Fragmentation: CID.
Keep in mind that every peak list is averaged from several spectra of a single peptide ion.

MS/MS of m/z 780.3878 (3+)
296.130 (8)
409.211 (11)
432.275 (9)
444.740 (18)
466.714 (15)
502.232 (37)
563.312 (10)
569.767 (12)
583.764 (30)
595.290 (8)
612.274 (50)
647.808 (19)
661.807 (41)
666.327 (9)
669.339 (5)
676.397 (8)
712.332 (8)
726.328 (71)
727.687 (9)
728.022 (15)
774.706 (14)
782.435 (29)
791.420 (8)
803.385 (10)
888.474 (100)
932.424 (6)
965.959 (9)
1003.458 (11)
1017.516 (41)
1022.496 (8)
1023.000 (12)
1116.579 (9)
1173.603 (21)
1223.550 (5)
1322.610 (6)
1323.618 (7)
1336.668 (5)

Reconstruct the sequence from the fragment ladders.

The precursor, m/z 780.3878 with charge state 3+, has neutral mass 2338.142 Da.

y series, reading in from the C-terminus, initial value water plus a proton (19.018):
y(n) 432.275: +413.257 = an open gap
y(n) 563.312: +131.037 = M
y(n) 676.397: +113.085 = L/I
y(n) 791.420: +115.023 = D
y(n) 888.474: +97.054 = P
y(n) 1017.516: +129.042 = E
y(n) 1116.579: +99.063 = V
y(n) 1173.603: +57.024 = G
y(n) 1336.668: +163.065 = Y
From the end of the y ladder to the whole peptide (MH+): 1002.48 = an open gap

With a proton (1.007) as the starting point, the b ladder from the N-terminus reads:
b(n) 296.130: +295.123 = an open gap
b(n) 409.211: +113.081 = L/I
b(n) 595.290: +186.079 = W
b(n) 666.327: +71.037 = A
b(n) 803.385: +137.058 = H
b(n) 932.424: +129.039 = E
b(n) 1003.458: +71.034 = A
b(n) 1223.550: +220.092 = tentatively G + Y, order unknown
b(n) 1322.610: +99.060 = V

That gives {295.123}LWAHEAYGVEPDLM{413.257}; these steps do not settle the rest. Any L could be I.

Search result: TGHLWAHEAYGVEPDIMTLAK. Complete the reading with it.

295.123: TGH, 295.128 by calculation
413.257: TLAK, 413.264 by calculation
The peptide's calculated mass is 2338.142 Da.

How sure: secure
Fragment ions: 432.28: y4; 563.31: y5; 676.40: y6; 791.42: y7; 888.47: y8; 444.74: y8^2+; 1017.52: y9; 1116.58: y10; 1173.60: y11; 1336.67: y12; 965.96: y17^2+; 1022.50: y18^2+; 727.69: y19^3+; 296.13: b3; 409.21: b4; 595.29: b5; 666.33: b6; 803.39: b7; 932.42: b8; 466.71: b8^2+; 1003.46: b9; 502.23: b9^2+; 583.76: b10^2+; 1223.55: b11; 612.27: b11^2+; 1322.61: b12; 661.81: b12^2+; 726.33: b13^2+; 774.71: precursor-NH3^3+; 728.02: y19^3+ M+1; 1023.00: y18^2+ M+1; 1323.62: b12 M+1